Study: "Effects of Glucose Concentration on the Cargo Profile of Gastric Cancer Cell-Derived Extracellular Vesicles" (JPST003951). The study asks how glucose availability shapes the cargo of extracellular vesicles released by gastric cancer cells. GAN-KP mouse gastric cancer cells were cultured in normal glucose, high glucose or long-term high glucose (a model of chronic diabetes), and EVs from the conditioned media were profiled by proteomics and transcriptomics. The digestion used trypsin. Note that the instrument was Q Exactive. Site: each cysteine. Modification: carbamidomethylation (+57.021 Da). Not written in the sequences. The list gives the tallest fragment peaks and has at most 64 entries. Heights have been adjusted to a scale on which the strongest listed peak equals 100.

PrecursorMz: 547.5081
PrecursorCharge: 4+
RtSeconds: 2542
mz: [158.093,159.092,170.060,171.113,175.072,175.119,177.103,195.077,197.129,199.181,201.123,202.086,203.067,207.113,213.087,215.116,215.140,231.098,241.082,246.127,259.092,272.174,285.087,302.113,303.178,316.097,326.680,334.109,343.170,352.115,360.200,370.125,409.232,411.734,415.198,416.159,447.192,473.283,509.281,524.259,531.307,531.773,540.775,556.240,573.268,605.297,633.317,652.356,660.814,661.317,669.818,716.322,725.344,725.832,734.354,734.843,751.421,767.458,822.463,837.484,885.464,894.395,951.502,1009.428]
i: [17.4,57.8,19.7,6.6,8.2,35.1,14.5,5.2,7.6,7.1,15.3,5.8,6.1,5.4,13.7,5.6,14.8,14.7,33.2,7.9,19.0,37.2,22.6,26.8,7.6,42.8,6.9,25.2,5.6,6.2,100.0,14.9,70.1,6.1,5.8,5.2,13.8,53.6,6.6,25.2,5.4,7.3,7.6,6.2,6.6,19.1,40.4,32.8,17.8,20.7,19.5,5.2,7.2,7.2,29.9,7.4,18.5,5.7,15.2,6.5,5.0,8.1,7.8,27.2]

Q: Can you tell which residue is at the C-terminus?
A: R, that is, arginine.

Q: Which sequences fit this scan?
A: WDLTGFEEEEEAVKDHPR
Match confidence: 99%

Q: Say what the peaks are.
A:
158.093  y1-17
159.092  imm. W
171.113  int AV
175.119  y1
197.129  int LT-18
215.140  int LT
231.098  int EE-28
241.082  int EE-18
259.092  int EE
272.174  y2
302.113  b2
326.680  y5^2
409.232  y3
411.734  y7^2
415.198  b3
524.259  y4
531.773  y9-18^2
540.775  y9^2
573.268  b5
605.297  y10^2
652.356  y5
660.814  y11-18^2
661.317  y11-18^2+i
669.818  y11^2
725.832  y12-17^2
751.421  y6
822.463  y7
951.502  y8

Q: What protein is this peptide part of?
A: Anoctamin-1 (Ano1, Q8BHY3), residues 438 to 455.

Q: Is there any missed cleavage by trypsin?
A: The chain stayed uncut after K14, which makes 1.

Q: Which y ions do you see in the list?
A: y1, y2, y3, y4, y5, y6, y7, y8, y9, y10 and y11.

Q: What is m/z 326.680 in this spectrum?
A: That peak, m/z 326.680, is y5^2: the last 5 residues (KDHPR), charge 2+.